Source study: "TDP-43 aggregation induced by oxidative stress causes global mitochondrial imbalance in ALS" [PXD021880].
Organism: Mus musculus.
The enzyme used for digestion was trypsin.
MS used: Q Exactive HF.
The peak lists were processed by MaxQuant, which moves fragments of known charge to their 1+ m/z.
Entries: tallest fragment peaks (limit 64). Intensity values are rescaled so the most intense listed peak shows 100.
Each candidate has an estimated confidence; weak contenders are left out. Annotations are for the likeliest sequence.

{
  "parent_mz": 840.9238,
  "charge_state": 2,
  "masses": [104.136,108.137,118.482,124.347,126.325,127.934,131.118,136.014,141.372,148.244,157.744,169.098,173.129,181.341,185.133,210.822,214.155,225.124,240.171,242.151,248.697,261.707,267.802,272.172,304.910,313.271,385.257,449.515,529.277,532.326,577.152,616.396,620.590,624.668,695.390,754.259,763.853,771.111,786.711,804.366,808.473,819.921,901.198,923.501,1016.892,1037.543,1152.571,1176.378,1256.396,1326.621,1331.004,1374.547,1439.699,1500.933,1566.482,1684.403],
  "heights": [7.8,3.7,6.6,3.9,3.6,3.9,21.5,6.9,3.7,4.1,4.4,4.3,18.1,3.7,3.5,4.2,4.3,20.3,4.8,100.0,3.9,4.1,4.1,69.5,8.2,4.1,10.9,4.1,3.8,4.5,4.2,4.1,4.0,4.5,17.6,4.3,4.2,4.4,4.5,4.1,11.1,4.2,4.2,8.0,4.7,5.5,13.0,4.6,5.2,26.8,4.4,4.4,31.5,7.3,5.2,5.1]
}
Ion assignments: y2 = 272.172, y3 = 385.257, y4 = 532.326, y5 = 695.390, y6 = 808.473, y7 = 923.501, y8 = 1037.543, y9 = 1152.571, y10 = 1326.621, y11 = 1439.699, b2 = 242.151, b4 = 529.277, b2-NH3 = 225.124, a2 = 214.155
Best match: IQLC[+71.0371]DNDIYFIPR
Conf.: 0.90
Could also be: n/a
Mods: propionamide on C4 | Error: -0.6 ppm | Matched intensity: 59% | Protein: Lysine-specific demethylase 9 (Rsbn1, Q80T69) | Position in protein: 668-680 | Taxon: Mus musculus | Precursor neutral mass: 1679.833 Da